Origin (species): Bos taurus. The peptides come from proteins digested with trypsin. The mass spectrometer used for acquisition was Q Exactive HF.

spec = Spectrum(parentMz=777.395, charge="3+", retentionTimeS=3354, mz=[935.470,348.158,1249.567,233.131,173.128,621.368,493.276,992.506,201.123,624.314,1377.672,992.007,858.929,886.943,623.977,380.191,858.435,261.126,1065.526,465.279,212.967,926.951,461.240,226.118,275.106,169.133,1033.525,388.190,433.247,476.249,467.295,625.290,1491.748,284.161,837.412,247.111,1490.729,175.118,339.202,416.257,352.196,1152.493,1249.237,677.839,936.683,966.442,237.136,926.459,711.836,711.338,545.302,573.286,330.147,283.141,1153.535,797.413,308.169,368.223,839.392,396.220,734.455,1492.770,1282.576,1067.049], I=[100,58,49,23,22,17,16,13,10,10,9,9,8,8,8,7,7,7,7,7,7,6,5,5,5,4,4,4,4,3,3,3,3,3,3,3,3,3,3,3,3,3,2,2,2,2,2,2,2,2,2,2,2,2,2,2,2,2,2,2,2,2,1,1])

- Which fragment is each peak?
  y1 +R = 175.118, y3 +LQ = 416.257, y4 +E = 545.302, y6 +YE = 837.412, y7 +E = 966.442, y10 +PGE = 1249.567, y10(2+) = 625.290, y11 +K = 1377.672, y12 +L = 1490.729, y14(2+) +PQ = 858.435, y15(2+) +G = 886.943, y16(2+) +P = 935.470, y17(2+) +I = 992.007, y18(2+) +M[Oxidation] = 1065.526, b2 +TV = 201.123, b3 +M[Oxidation] = 348.158, b4 +I = 461.240, y16-18(2+) = 926.459, y16-17(2+) = 926.951, y18-64(2+) = 1033.525, b3-64 = 284.161, b3-18 = 330.147, a2 = 173.128, a4 = 433.247, internal PQ = 226.118, internal M[Oxidation]I-28 = 233.131, internal VM[Oxidation] = 247.111, internal M[Oxidation]I = 261.126, internal GPQ = 283.141, internal PQL = 339.202, internal PGPQ = 380.191, internal GPQL = 396.220, internal PQLK = 467.295, internal PGPQL = 493.276, internal PGPQLK = 621.368, y14(2+) 13C = 858.929, y17(2+) 13C = 992.506

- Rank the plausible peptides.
  1) TVM[Oxidation]IPGPQLKPGEEYEELQR [almost certain]

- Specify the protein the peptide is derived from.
  Large ribosomal subunit protein mL45 (MRPL45, Q3T142), residues 279 to 298.